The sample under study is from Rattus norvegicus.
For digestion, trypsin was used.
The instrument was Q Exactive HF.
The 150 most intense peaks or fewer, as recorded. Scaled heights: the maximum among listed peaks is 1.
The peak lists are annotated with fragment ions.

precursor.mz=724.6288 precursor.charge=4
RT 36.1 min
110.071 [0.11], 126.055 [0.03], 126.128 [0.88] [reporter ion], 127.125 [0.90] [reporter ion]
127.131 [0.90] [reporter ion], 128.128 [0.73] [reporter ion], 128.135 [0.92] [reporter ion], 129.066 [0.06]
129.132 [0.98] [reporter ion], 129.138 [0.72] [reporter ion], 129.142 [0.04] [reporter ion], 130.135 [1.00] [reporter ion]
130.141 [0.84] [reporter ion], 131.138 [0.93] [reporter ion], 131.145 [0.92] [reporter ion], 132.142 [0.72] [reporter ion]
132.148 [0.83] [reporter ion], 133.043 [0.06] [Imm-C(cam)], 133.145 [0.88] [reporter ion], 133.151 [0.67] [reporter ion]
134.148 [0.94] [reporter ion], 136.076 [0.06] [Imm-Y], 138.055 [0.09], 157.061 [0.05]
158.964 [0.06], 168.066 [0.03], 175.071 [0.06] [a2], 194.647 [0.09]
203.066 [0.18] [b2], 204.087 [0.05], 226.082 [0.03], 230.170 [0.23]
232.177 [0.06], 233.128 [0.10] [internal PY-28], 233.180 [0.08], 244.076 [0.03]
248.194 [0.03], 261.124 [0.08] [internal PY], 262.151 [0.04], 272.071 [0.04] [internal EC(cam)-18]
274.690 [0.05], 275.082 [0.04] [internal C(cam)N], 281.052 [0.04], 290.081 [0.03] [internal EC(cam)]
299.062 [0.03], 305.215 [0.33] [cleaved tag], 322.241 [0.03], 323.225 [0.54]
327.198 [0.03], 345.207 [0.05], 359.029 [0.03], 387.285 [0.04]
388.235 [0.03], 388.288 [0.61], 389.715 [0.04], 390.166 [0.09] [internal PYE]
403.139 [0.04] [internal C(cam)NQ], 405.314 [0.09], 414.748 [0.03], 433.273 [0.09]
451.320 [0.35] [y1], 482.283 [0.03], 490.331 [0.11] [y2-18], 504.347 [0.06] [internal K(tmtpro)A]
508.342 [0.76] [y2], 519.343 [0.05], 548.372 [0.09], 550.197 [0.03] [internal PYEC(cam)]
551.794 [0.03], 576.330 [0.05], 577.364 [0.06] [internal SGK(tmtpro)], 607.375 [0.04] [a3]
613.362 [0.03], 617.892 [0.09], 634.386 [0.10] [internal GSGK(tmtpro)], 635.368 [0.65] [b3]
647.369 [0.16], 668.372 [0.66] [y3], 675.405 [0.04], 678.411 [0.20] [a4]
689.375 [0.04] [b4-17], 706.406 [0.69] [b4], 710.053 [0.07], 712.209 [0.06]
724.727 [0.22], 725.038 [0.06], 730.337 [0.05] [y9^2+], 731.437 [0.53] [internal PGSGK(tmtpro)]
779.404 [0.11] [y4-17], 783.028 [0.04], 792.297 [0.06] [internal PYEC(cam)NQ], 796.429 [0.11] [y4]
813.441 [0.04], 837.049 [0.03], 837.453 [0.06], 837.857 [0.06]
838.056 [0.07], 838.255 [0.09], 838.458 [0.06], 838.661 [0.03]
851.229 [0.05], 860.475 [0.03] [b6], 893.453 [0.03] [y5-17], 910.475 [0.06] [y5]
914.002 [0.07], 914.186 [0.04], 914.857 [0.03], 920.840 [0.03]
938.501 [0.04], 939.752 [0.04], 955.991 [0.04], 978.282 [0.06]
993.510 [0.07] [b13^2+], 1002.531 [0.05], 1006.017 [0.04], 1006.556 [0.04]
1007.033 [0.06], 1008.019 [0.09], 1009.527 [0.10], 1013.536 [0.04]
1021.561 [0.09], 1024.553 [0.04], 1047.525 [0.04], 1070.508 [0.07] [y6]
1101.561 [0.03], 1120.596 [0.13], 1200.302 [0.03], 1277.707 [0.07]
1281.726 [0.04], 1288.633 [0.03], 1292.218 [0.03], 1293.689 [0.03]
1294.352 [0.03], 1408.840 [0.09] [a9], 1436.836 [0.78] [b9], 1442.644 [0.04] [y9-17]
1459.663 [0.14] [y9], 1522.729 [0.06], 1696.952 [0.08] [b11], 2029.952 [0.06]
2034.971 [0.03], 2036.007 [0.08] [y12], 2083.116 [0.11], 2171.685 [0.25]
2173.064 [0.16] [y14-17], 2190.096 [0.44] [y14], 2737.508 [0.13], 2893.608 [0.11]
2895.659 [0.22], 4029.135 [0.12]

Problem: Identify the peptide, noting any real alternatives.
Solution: SDK(tmtpro)APGSGK(tmtpro)PYEC(cam)NQC(cam)GK(tmtpro) [99%]

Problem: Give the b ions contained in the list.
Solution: b2, b3, b4, b6, b9, b11 and b13.

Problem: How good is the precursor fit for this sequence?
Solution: Computed m/z 724.6282, giving +0.8 ppm error.

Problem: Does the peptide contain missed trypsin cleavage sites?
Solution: 1 missed, following K3.